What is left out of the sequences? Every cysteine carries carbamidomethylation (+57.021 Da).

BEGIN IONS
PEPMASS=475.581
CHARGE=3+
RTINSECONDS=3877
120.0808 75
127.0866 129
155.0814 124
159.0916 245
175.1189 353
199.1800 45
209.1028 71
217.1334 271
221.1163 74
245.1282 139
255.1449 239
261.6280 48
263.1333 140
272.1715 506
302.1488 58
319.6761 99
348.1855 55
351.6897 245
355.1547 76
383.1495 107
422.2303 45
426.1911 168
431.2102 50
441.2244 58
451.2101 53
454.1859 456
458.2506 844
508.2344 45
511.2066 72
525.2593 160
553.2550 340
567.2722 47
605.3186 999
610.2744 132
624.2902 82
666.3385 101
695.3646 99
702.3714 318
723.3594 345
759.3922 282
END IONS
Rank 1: GGMHAVLGPFWPR - 99%
Modifications: none
Share of listed intensity explained: 89%
Bond coverage: 9 of 12
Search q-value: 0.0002
Taxon: Mycobacterium tuberculosis
Fragment matches:
mz,ion
605.3186,y4+
458.2506,y3+
272.1715,y2+
454.1859,b5+
175.1189,y1+
723.3594,b8+
553.2550,b6+
702.3714,y5+
759.3922,y6+
217.1334,PF-CO internal
159.0916,imm(W)
351.6897,y5++
255.1449,y2-NH3+
426.1911,a5+
525.2593,a6+
245.1282,PF internal
127.0866,GP-CO internal
155.0814,GP internal
383.1495,b4+
666.3385,b7+
695.3646,a8+
355.1547,a4+
120.0808,imm(F)
221.1163,y3-NH3++
209.1028,HA internal
441.2244,y3-NH3+
302.1488,GPF internal
431.2102,PFW internal

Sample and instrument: The sample was taken from Mycobacterium tuberculosis TBR27. The proteins were cleaved with trypsin. What were the spectra measured on? Q Exactive.